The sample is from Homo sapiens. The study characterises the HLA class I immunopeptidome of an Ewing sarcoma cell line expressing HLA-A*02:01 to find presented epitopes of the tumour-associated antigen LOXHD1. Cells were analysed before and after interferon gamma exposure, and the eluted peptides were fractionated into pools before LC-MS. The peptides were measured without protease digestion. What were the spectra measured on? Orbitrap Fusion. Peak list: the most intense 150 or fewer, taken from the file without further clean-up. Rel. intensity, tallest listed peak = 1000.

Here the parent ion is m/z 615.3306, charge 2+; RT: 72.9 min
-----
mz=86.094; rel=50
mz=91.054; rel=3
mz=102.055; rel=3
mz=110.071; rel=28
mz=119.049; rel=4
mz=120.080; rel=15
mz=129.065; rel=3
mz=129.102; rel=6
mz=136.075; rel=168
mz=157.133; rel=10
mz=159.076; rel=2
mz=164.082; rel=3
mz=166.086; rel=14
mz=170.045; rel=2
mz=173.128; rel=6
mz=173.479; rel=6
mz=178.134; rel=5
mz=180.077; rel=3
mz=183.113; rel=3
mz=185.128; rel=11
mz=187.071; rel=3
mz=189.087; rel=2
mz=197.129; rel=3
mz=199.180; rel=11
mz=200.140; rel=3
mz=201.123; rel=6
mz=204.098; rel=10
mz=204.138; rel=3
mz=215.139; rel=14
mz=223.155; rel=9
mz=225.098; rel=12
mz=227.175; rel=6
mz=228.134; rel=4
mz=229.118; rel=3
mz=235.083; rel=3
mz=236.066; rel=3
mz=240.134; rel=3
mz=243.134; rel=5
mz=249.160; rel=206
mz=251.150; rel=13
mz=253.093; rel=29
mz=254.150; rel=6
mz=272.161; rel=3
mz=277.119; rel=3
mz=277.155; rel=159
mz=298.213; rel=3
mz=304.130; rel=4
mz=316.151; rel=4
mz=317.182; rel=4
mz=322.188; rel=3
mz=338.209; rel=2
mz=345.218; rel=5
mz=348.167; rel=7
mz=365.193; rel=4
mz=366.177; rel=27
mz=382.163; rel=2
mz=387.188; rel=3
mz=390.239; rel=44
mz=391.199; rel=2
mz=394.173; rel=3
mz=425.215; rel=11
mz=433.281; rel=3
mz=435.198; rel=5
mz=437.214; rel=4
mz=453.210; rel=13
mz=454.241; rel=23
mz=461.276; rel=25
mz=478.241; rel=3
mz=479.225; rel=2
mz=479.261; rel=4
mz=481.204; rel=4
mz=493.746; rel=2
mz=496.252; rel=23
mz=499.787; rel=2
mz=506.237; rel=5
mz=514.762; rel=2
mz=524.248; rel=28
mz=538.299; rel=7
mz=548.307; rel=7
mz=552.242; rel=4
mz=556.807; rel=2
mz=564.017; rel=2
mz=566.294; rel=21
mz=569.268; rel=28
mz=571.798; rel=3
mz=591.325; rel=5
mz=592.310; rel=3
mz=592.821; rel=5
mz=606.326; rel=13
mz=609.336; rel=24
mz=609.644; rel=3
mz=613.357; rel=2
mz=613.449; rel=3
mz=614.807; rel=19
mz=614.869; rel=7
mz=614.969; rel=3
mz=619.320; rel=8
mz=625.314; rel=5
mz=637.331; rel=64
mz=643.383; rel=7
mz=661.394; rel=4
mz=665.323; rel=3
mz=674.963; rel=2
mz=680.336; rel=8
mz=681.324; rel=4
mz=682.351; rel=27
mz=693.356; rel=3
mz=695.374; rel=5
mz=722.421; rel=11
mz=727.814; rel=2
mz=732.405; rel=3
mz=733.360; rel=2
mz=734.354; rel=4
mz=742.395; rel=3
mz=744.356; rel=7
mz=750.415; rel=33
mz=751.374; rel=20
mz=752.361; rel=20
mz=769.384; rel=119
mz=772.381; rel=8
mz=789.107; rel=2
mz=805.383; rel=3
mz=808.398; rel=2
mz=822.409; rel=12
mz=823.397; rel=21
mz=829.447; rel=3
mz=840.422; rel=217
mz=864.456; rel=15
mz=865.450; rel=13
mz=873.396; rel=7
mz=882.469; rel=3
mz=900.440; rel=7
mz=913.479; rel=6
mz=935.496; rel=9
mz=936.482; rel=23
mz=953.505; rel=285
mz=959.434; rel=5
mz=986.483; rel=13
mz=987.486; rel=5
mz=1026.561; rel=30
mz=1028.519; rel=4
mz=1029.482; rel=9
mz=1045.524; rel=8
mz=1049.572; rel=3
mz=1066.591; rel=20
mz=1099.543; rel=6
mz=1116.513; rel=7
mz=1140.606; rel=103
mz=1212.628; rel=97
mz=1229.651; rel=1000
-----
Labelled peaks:
  110.071 imm H
  136.075 imm Y
  157.133 internal IA-CO
  159.076 internal AS
  173.128 internal SI-CO
  183.113 internal SI-H2O
  185.128 internal IA
  187.071 y2-NH3+
  199.180 internal LI-CO
  200.140 internal LN-CO
  201.123 internal SI
  204.098 y2+
  223.155 internal HL-CO
  225.098 internal DH-CO
  227.175 internal LI
  228.134 internal LN
  229.118 internal ID
  249.160 a2+
  251.150 internal HL
  253.093 internal DH
  254.150 internal IAS-H2O
  272.161 internal IAS
  277.155 b2+
  298.213 internal LIA
  316.151 internal SID
  317.182 y3+
  365.193 internal HLN
  366.177 internal IDH
  387.188 internal ASID
  390.239 b3+
  433.281 a4+
  437.214 y4-NH3+
  453.210 internal SIDH
  454.241 y4+
  461.276 b4+
  479.261 internal IDHL
  548.307 b5+
  552.242 y5-NH3+
  569.268 y5+
  606.326 prec-H2O++
  643.383 b6-H2O+
  661.394 b6+
  665.323 y6-NH3+
  682.351 y6+
  751.374 y7-H2O+
  752.361 y7-NH3+
  769.384 y7+
  822.409 y8-H2O+
  823.397 y8-NH3+
  840.422 y8+
  913.479 b8+
  935.496 y9-H2O+
  936.482 y9-NH3+
  953.505 y9+
  1026.561 b9+
  1049.572 y10-NH3+
  1066.591 y10+
  1140.606 b10+
  1229.651 prec+
Suggested sequence: YLIASIDHLNA
Confidence: almost certain, 99%
Not ruled out: -
Modifications: none; Chemical formula: C56H88N14O17; Mass error: +1.2 ppm; Matched intensity: 79%; Cleavages seen: 10 of 10; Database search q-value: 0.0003; Protein: Origin recognition complex subunit 2 (ORC2, Q13416); Position in protein: 419-429; Measured neutral mass: 1228.647 Da; Residues the ladder does not order: none